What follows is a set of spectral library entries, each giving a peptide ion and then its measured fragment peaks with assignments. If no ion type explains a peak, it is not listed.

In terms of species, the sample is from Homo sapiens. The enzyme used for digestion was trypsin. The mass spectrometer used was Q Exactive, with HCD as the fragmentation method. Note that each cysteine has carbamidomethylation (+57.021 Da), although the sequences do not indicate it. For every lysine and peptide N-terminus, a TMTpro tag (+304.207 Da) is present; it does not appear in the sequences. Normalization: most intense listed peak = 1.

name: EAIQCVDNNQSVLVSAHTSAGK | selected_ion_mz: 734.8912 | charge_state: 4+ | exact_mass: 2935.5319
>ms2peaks
101.071[0.20] immonium Q
110.072[0.38] immonium H
187.108[0.07] int(SV)
300.191[0.06] int(SVL)
305.214[0.12] intact tag
434.257[0.36] b1
443.756[0.08] y6-H2O++
451.320[0.19] y1
452.762[0.07] y6++
477.299[0.08] a2
505.294[1.00] b2
508.341[0.27] y2
579.379[0.16] y3
590.382[0.13] a3
618.378[0.81] b3
637.872[0.06] y10++
666.410[0.31] y4
746.437[0.44] b4
767.460[0.29] y5
904.516[0.14] y6
906.465[0.15] b5
1062.591[0.14] y8
Conf.: secure